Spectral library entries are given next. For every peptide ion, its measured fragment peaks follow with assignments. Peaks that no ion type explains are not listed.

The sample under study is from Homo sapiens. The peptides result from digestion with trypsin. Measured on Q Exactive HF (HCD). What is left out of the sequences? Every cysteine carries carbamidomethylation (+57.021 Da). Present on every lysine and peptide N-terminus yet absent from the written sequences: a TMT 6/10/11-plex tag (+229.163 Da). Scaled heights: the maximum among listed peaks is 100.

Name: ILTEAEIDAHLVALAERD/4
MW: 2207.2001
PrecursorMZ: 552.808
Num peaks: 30
110.072 100 imm(H)
157.134 12 int(AL-CO)
173.092 18 int(EA-CO)
181.108 13 int(AH-CO)
185.128 15 int(AL)
201.087 23 int(EA)
209.103 23 int(AH)
223.155 16 int(HL-CO)
229.118 18 int(ID)
230.170 59 intact tag
251.150 17 int(HL)
273.119 15 y2-NH3+
290.146 18 y2+
315.259 33 a1+
324.130 30 int(DAH)
343.254 93 b1+
437.214 22 int(IDAH)
456.338 70 b2+
490.225 39 y4+
539.375 61 b3-H2O+
557.386 44 b3+
603.310 24 y5+
658.433 19 a4+
668.418 14 b4-H2O+
674.346 59 y6+
686.428 71 b4+
757.466 22 b5+
773.415 90 y7+
886.500 81 b6+
1023.558 16 y9+
P(correct): 99%

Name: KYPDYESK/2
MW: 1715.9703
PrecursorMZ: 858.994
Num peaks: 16
230.170 100 intact tag
376.276 13 y1+
463.307 19 y2+
481.789 8 b4++
559.433 17 a1+
587.428 46 b1+
592.351 7 y3+
722.495 23 a2+
750.491 23 b2+
755.414 31 y4+
870.438 4 y5+
962.571 29 b4+
967.493 33 y6+
1130.558 12 y7+
1226.683 4 a6+
1254.675 6 b6+
P(correct): 99%

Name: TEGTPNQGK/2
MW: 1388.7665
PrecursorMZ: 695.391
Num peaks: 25
212.103 7 int(PN)
230.170 100 intact tag
303.223 14 a1+
331.218 21 b1+
340.161 7 int(PNQ)
376.275 18 y1+
432.265 13 a2+
433.297 32 y2+
460.260 31 b2+
517.282 29 b3+
544.329 9 y3-NH3+
561.356 17 y3+
590.335 41 a4+
600.319 7 b4-H2O+
618.329 40 b4+
675.398 10 y4+
686.876 7 p-NH3++
755.423 6 y5-NH3+
772.451 81 y5+
829.425 12 b6+
873.499 5 y6+
930.521 19 y7+
957.484 10 b7+
1014.506 5 b8+
1059.561 8 y8+
P(correct): 99%

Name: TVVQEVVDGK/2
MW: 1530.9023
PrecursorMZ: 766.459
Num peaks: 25
230.170 98 intact tag
258.109 6 int(QE)
303.223 24 a1+
331.217 65 b1+
357.177 10 int(VQE)
376.276 10 y1+
402.291 25 a2+
412.276 8 b2-H2O+
430.286 64 b2+
433.297 100 y2+
501.360 12 a3+
529.355 37 b3+
548.324 25 y3+
647.392 21 y4+
657.413 31 b4+
746.461 17 y5+
758.461 11 a5+
786.455 44 b5+
875.504 13 y6+
885.524 22 b6+
984.592 8 b7+
986.536 7 y7-NH3+
1003.562 11 y7+
1099.619 15 b8+
1102.630 12 y8+
P(correct): 99%

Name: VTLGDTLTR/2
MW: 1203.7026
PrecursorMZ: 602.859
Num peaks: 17
112.087 7 imm(R-NH3)
158.092 16 y1-NH3+
175.119 63 y1+
187.144 7 int(TL-CO)
215.139 8 int(TL)
230.170 100 intact tag
259.140 15 y2-NH3+
301.243 19 a1+
329.238 21 b1+
430.286 19 b2+
490.299 52 y4+
543.371 7 b3+
600.392 9 b4+
715.419 42 b5+
775.430 7 y7+
816.466 15 b6+
876.478 19 y8+
P(correct): 99%